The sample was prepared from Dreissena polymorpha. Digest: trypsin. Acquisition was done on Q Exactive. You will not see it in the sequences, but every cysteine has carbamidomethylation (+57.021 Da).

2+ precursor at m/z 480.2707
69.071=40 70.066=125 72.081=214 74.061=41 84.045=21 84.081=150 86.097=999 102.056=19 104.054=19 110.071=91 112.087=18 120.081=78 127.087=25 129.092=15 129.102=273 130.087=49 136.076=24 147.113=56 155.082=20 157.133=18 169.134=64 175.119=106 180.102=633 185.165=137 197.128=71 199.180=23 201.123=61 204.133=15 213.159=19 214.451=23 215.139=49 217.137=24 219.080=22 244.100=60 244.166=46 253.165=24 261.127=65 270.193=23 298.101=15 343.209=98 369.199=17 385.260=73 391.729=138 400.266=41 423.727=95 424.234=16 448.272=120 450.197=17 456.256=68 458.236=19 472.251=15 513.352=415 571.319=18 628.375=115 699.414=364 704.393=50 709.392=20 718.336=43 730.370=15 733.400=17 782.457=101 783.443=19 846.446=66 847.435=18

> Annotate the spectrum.
imm L/I at 86.097; y4 at 513.352; y6 at 699.414; y1-H2O at 129.102; imm K-NH3 at 84.081; y7-CH4SO 2+ at 391.729; imm P at 70.066; precursor-CH4SO 2+ at 448.272; y5 at 628.375; y7 2+ at 423.727; b2-CH4SO at 197.128; int(ADLR) at 456.256; y7 at 846.446; b2 at 261.127; y1 at 147.113; y1-NH3 at 130.087; y2 at 244.166; y3 at 400.266; int(LR) at 270.193; int(M[+15.9949]A) at 219.080; imm M at 104.054; imm R-NH3 at 112.087

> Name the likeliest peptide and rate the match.
IM[+15.9949]ADLRPK - 99%

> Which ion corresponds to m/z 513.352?
The signal at m/z 513.352 is annotated y4: the last 4 residues (LRPK), charge 1+.